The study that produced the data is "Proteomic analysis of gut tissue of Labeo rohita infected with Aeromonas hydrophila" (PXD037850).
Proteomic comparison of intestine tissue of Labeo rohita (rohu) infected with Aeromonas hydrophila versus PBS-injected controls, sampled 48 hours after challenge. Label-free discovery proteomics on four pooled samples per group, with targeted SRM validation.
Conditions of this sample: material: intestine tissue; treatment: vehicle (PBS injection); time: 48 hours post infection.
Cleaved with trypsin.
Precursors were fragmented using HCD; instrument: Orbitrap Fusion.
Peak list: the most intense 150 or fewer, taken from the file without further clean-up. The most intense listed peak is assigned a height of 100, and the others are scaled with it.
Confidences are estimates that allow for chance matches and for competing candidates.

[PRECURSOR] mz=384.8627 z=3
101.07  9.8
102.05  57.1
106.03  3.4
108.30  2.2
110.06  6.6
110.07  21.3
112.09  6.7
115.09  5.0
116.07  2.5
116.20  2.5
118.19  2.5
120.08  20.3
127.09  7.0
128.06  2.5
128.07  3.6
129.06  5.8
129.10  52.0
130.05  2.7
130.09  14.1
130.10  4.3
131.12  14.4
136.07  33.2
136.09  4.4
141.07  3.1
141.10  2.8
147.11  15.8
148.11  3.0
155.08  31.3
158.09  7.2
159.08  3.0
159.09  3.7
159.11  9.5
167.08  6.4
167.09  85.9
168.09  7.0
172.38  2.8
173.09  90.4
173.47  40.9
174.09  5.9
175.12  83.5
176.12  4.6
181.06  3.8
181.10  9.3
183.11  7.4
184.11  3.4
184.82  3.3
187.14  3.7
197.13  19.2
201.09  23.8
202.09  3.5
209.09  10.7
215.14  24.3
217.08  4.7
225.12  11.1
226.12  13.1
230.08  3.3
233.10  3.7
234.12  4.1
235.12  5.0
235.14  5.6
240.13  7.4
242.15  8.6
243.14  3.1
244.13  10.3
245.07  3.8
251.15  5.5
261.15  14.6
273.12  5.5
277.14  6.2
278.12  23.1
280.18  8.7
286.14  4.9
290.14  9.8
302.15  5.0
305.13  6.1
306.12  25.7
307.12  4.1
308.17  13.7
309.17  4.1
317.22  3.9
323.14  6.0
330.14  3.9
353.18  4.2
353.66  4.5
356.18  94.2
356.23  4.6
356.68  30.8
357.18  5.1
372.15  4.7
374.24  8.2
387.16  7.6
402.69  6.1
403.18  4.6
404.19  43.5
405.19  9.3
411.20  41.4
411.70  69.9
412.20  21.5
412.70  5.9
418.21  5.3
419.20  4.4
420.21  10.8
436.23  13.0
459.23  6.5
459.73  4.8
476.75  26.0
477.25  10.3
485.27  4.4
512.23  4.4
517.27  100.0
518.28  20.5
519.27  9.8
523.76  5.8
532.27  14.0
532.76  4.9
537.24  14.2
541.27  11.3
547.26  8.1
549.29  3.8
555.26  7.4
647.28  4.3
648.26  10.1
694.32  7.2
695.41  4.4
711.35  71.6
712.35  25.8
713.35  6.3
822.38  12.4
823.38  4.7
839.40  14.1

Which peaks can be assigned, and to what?
- y1, 175.12
- y2, 290.14
- y3, 404.19
- y4, 517.27
- y5, 711.35
- y5++, 356.18
- y6, 839.40
- y6++, 420.21
- y7++, 476.75
- y8++, 541.27
- b2, 201.09
- y1-NH3, 158.09
- y2-NH3, 273.12
- y3-NH3, 387.16
- y5-NH3, 694.32
- y6-NH3, 822.38
- y6-H2O++, 411.20
- y6-NH3++, 411.70
- y8-H2O++, 532.27
- a2, 173.09
- int(ND), 230.08
- int(LQ), 242.15
- int(H(+57.02)L-CO), 280.18
- int(H(+57.02)L), 308.17
- int(QH(+57.02)), 323.14
- int(LQH(+57.02)), 436.23
- int(H(+57.02)LND), 537.24
- imm Q, 101.07
- imm E, 102.05
- imm H, 110.07
- imm R-NH3, 112.09
- a2 iso1, 174.09
- y1 iso1, 176.12
- b2 iso1, 202.09
- y5++ iso1, 356.68
- y5++ iso2, 357.18
- y3 iso1, 405.19
- y6-NH3++ iso1, 412.20
- y6-NH3++ iso2, 412.70
- y7++ iso1, 477.25
- y4 iso1, 518.28
- y8-H2O++ iso1, 532.76
- y5 iso1, 712.35
- y5 iso2, 713.35
- y6-NH3 iso1, 823.38

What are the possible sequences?
AELQH(+57.02)LNDR
Chance of being right: 0.90